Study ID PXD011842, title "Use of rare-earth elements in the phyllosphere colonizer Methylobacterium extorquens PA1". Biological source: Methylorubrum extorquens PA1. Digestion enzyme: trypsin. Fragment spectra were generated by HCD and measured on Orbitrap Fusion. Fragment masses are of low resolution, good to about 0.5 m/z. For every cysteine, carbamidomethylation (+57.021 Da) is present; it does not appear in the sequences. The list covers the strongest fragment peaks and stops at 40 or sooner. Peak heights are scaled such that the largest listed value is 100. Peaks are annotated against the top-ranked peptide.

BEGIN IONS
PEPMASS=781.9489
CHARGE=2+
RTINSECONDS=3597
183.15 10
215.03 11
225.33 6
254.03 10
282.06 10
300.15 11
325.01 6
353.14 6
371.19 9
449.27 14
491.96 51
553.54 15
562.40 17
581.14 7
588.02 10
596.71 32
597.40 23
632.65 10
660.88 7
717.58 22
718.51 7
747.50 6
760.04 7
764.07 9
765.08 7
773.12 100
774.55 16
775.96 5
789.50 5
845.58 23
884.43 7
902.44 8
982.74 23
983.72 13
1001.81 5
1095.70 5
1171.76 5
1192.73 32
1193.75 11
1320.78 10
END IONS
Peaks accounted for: 449.27 (y5), 562.40 (y6 +L), 774.55 (y8 +LV), 845.58 (y9 +A), 982.74 (y10 +H), 491.96 (y10(2+)), 1095.70 (y11 +I), 1192.73 (y12 +P), 596.71 (y12(2+)), 632.65 (y13(2+) +A), 1320.78 (y14 +G), 660.88 (y14(2+)), 717.58 (y15(2+) +L), 300.15 (b3 +ELG), 371.19 (b4 +A), 789.50 (b8), 902.44 (b9 +L), 1171.76 (b12 +VLG), 588.02 (y12-18(2+)), 225.33 (b2-18), 282.06 (b3-18), 353.14 (b4-18), 884.43 (b9-18), 215.03 (a2), 773.12 (precursor-18(2+)), 983.72 (y10 iso1), 1193.75 (y12 iso1)
Peptide call: ELGAPIHALVLGTGSK
Chance of being right: 99%
Precursor mass error: +0.3 ppm
Explained intensity: 80%
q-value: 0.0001
Order not shown by the fragments: T13-K16